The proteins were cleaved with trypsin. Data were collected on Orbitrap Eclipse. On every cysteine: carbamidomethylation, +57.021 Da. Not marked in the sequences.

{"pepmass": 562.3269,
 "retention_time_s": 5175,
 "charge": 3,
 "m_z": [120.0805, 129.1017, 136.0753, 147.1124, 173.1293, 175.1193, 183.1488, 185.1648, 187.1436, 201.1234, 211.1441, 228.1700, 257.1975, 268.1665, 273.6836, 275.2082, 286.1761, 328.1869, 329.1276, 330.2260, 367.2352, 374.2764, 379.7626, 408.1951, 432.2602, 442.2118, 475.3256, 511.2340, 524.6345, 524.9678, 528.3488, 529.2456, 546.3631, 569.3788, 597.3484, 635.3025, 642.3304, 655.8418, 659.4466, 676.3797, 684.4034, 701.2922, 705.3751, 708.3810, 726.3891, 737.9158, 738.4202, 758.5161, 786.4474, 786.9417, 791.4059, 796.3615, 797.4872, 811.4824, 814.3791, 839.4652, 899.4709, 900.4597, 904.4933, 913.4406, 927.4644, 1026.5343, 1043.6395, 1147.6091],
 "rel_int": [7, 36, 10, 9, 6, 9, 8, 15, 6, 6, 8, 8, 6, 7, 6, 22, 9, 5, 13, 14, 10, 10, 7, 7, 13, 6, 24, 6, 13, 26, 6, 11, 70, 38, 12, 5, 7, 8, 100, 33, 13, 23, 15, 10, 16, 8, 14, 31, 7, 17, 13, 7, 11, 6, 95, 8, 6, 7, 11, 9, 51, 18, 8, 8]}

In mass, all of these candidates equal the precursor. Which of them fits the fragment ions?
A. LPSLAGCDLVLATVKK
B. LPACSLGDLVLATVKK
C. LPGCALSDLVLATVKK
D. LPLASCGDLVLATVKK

The peptide is LPACSLGDLVLATVKK (B). Count the b and y ions that match: 16 for A, 20 for B, 17 for C and 18 for D.

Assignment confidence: 0.99
Fragment matches:
129.1017: y1-H2O
147.1124: y1
173.1293: internal SL-CO
183.1488: a2
201.1234: internal SL
211.1441: b2
228.1700: internal VK
257.1975: y2-H2O
268.1665: internal LAT-H2O
273.6836: y5++
275.2082: y2
286.1761: internal LAT
328.1869: internal DLV
329.1276: internal PAC
330.2260: y6++
374.2764: y3
379.7626: y7++
442.2118: b4
475.3256: y4
511.2340: b5-H2O
524.6345: y15+++
528.3488: y5-H2O
529.2456: b5
546.3631: y5
642.3304: b6
659.4466: y6
737.9158: y14++
738.4202: y14++ isotope
758.5161: y7
786.4474: y15++
796.3615: b8-H2O
814.3791: b8
899.4709: a9
927.4644: b9
1026.5343: b10
1043.6395: y10